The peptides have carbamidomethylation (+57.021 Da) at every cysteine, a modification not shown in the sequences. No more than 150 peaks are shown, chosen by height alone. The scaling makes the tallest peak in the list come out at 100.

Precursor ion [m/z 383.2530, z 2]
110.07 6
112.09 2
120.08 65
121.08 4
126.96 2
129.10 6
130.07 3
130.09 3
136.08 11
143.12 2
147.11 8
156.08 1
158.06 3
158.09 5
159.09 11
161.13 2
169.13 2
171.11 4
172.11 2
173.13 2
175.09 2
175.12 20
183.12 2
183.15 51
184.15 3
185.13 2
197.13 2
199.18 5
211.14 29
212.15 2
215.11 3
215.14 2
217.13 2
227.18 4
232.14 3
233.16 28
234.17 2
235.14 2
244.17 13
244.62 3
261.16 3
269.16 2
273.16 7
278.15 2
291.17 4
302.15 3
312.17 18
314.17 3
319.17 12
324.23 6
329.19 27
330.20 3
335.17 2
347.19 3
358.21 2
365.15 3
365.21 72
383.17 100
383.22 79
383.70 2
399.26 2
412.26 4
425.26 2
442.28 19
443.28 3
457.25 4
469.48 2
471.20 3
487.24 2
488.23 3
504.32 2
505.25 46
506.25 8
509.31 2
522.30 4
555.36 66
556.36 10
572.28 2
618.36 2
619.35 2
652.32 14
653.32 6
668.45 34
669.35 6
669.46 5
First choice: PLLLPGR
How sure: near certain
Elemental formula: C36H64N10O8 | Calculated monoisotopic mass: 764.4909 Da | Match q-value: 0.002 | Source protein: NAD(P) transhydrogenase, mitochondrial (NNT, Q13423) | Taxon: Homo sapiens | Residues whose order the peaks leave open: none
Fragment annotation: imm(R-NH3) (112.09), y1-NH3 (158.09), y1 (175.12), a2 (183.15), a2 isotope (184.15), int. LL-CO (199.18), b2 (211.14), b2 isotope (212.15), y2-NH3 (215.11), int. LL (227.18), y2 (232.14), y3-NH3 (312.17), b3 (324.23), y3 (329.19), y3 isotope (330.20), y4-NH3 (425.26), y4 (442.28), y5 (555.36), y5 isotope (556.36), y6 (668.45)

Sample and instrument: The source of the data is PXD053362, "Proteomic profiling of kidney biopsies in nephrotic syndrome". Material from Homo sapiens was analysed. The sample: material: laser-microdissected kidney biopsy tissue (FFPE); clinical group: idiopathic nephrotic syndrome. Protease used: trypsin. For these measurements the instrument was Orbitrap Exploris 480 and fragmentation was done by HCD.